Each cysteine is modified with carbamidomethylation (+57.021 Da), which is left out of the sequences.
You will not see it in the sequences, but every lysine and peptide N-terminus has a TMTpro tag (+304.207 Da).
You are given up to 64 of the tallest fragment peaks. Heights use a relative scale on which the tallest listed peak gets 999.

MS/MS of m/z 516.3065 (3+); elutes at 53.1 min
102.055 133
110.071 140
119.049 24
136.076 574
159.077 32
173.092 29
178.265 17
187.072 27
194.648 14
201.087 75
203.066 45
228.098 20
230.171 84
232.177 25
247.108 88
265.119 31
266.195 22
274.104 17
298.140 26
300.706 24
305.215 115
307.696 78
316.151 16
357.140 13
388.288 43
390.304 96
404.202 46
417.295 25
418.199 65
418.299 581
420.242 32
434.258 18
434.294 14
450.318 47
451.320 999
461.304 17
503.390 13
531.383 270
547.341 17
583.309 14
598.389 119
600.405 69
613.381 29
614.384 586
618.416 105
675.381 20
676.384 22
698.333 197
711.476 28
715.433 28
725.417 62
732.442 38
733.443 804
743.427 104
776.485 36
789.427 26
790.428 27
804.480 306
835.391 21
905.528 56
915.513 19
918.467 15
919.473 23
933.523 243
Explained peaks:
102.055	Imm-E
136.076	Imm-Y
159.077	int(DA-CO)
173.092	int(AE-CO)
187.072	int(DA)
201.087	int(AE)
203.066	int(SD)
274.104	int(SDA)
298.140	int(ISD-H2O)
305.215	tag ion
307.696	y(2)++
316.151	int(ISD)
390.304	a(1)+
418.299	b(1)+
434.294	y(1)-NH3+
451.320	y(1)+
503.390	a(2)+
531.383	b(2)+
600.405	b(3)-H2O+
614.384	y(2)+
618.416	b(3)+
715.433	b(4)-H2O+
725.417	y(3)-H2O+
733.443	b(4)+
743.427	y(3)+
776.485	a(5)+
804.480	b(5)+
905.528	a(6)+
915.513	b(6)-H2O+
933.523	b(6)+
Candidate peptides:
1) IISDAEYK (secure)
Elemental formula: C58[13C]14H117N11[15N]4O21
Calculated mass: 1545.8900 Da
Matched intensity: 80%
Bonds covered: 7 of 7
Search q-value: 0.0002
Protein match: Nebulette (Nebl, Q0II04)
Location: 191-198
Neutral mass: 1545.898 Da
Order not shown by the fragments: none

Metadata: Species sampled: Mus musculus. Recorded for this sample: material: heart. The digesting enzyme was trypsin. Which instrument and fragmentation? Orbitrap Fusion Lumos and HCD.